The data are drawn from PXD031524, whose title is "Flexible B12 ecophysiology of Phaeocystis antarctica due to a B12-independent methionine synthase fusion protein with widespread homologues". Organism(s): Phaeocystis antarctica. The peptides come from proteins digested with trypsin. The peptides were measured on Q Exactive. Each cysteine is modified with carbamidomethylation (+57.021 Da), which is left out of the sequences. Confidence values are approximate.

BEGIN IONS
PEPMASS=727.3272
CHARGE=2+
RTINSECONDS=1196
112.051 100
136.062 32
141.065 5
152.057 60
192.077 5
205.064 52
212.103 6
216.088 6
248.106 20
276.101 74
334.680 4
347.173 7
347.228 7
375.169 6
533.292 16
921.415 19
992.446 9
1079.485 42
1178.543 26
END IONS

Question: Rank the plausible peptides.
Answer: M[+15.9949]GAVSAGESDGETVK
Confidence in the match: secure, 99%

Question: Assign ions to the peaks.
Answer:
- 141.065: b2-CH4SO+
- 205.064: b2+
- 212.103: b3-CH4SO+
- 248.106: a3+
- 276.101: b3+
- 347.173: a4+
- 347.228: y3+
- 375.169: b4+
- 533.292: y5+
- 921.415: y9+
- 992.446: y10+
- 1079.485: y11+
- 1178.543: y12+

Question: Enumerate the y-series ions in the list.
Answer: y3, y5, y9, y10, y11 and y12.

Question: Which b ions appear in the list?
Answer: b2, b3 and b4.

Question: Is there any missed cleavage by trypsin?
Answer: No, none.